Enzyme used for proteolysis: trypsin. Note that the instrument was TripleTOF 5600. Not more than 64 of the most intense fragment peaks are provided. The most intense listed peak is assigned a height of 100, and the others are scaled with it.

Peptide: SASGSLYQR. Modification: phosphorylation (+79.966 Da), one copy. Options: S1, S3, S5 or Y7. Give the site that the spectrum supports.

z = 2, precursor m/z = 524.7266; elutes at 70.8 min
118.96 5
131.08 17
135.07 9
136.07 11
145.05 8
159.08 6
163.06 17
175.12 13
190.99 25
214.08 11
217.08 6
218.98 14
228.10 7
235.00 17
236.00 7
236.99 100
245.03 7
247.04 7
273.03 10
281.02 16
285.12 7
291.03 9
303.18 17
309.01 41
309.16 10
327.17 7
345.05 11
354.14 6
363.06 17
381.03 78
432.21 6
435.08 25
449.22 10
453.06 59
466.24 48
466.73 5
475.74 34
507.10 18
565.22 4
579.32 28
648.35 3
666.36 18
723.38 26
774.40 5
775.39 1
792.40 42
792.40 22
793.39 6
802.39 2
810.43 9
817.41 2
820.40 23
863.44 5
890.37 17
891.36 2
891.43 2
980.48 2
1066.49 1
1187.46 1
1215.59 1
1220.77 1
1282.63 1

Evidence: b2 at 159.08 and y7 at 890.37. Fits S3. Does not fit S1. Take y5 at 666.36 and y6 at 723.38: this evidence fits S3 and not S5. The evidence from y3 at 466.24, y4 at 579.32 and y6 at 723.38 fits S3 and not Y7. The location is S3: SAS(ph)GSLYQR.

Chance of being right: 0.99
Ion assignments:
y1: 175.12
y2: 303.18
y3: 466.24
y4: 579.32
y5: 666.36
y6: 723.38
y7: 890.37
b2: 159.08
y3-NH3: 449.22
y5-H2O: 648.35
y7-H3PO4: 792.40
y8-H3PO4: 863.44
b3-H3PO4: 228.10
b4-H3PO4: 285.12
a2: 131.08
parent-H3PO4(2+): 475.74
imm(Y): 136.07